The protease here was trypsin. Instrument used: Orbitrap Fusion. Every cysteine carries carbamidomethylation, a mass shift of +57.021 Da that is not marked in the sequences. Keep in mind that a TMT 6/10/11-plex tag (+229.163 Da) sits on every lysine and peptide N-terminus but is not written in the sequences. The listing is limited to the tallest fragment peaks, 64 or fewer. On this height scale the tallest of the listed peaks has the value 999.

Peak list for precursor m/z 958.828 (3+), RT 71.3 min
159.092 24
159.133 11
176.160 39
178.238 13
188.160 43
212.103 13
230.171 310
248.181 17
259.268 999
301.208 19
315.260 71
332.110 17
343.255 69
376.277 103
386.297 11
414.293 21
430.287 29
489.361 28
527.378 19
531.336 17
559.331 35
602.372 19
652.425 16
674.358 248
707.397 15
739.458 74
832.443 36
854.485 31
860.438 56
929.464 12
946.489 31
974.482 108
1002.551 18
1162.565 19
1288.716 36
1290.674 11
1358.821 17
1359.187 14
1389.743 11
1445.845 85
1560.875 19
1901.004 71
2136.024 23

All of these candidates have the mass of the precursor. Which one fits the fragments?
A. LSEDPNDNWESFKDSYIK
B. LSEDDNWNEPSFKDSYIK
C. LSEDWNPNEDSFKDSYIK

C

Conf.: 99%
Assignments: 159.092 W immonium, 230.171 cleaved tag, 315.260 a1, 332.110 SED internal, 343.255 b1, 376.277 y1, 430.287 b2, 489.361 y2, 531.336 a3, 559.331 b3, 652.425 y3, 674.358 b4, 707.397 DSFK internal, 739.458 y4, 832.443 a5, 854.485 y5, 860.438 b5, 946.489 a6, 974.482 b6, 1358.821 y7, 1445.845 y8, 1560.875 y9, 1901.004 y12, 2136.024 b14